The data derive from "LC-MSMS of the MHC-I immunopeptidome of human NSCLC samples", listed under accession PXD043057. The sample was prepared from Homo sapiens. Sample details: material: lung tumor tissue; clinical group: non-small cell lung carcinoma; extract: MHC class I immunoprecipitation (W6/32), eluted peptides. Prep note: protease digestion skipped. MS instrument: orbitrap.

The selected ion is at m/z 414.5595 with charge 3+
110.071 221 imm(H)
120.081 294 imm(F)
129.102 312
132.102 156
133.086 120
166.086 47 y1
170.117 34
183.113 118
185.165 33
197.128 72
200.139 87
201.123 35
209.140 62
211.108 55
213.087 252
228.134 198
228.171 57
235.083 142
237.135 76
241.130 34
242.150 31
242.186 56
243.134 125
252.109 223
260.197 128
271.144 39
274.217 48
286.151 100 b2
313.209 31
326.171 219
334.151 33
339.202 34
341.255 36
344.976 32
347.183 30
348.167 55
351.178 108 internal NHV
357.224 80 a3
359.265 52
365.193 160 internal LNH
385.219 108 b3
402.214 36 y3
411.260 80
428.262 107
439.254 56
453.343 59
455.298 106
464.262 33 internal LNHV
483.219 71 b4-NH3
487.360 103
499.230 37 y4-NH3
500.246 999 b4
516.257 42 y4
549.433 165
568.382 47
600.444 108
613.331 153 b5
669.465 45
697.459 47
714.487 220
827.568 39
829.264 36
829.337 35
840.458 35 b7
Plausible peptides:
* REVDILNHVF, 0.99
PTMs: none
Theoretical neutral mass: 1240.6564 Da
Observed mass: 1240.657 Da
Residues the ladder does not order: R1-E2, H8-V9